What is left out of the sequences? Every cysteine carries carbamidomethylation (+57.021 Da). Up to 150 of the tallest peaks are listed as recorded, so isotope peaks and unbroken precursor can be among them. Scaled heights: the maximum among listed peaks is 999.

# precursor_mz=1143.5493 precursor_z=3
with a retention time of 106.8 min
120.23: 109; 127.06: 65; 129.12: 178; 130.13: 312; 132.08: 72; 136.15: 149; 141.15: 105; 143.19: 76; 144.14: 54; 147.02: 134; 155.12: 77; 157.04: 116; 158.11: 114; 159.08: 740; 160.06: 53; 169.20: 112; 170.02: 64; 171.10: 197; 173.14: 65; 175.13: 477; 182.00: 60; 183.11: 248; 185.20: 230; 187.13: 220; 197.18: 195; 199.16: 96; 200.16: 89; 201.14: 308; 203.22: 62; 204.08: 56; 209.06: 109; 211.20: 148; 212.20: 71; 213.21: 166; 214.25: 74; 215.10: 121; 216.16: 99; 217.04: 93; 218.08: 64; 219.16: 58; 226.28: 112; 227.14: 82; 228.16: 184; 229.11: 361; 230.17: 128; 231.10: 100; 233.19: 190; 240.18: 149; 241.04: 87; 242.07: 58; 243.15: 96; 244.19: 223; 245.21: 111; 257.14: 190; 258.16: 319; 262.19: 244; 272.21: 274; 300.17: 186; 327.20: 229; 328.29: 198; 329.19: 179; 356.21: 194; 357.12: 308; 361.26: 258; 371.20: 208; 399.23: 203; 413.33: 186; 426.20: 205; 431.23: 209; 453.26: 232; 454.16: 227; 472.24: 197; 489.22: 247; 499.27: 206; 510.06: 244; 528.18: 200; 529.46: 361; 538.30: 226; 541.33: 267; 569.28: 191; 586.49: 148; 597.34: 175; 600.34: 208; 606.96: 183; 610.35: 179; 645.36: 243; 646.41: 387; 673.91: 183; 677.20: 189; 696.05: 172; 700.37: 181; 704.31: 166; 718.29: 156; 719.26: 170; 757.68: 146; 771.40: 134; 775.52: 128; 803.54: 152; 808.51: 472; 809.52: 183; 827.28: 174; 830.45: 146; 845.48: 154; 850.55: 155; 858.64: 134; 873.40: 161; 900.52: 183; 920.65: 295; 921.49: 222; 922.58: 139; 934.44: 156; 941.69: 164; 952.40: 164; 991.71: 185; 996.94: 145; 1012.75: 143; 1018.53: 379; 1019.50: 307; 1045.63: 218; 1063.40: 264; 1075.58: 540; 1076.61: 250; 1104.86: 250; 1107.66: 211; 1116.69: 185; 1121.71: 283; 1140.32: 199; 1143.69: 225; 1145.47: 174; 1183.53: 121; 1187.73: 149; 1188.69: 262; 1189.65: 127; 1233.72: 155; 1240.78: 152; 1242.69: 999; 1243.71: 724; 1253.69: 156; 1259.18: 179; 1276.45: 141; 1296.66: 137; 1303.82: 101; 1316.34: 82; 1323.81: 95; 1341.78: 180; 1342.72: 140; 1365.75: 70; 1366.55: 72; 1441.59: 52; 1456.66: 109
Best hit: WLQEHGVTIWDEWASETGDLGPIYGVQWR (90%)
Elemental formula: C159H222N40O46; Monoisotopic mass: 3427.6262 Da; Bond coverage: 12 of 28; From protein: Thymidylate synthase (thyA, A0QVR9); Location: 74-102; Stretches of unproven order: W1-L2, Q3-D11, E12-G18, G25-V26
Ion assignments: imm(W) = 159.08, y(9)+ = 1075.58, y(1)+ = 175.13, y(6)+ = 808.51, y(8)+ = 1018.53, y(8)+ isotope = 1019.50, a(2)+ = 272.21, y(10)+ = 1188.69, y(2)+ = 361.26, y(9)+ isotope = 1076.61, y(3)+ = 489.22, y(5)+ = 645.36, y(7)+ = 921.49, y(3)-NH3+ = 472.24, b(2)+ = 300.17, y(6)+ isotope = 809.52, b(8)-NH3+ = 934.44, imm(Y) = 136.15, y(7)+ isotope = 922.58, y(10)+ isotope = 1189.65, y(11)+ = 1303.82, b(11)+ = 1365.75

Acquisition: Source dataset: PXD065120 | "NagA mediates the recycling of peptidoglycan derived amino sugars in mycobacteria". Species sampled: Mycolicibacterium smegmatis. Sample conditions: material: whole cells; medium: Middlebrook 7H9; time: mid-exponential phase (OD600 0.8); genotype: wild type. The digestion used trypsin. Recorded on Orbitrap Fusion. The fragment scans are low resolution (about ±0.5 m/z).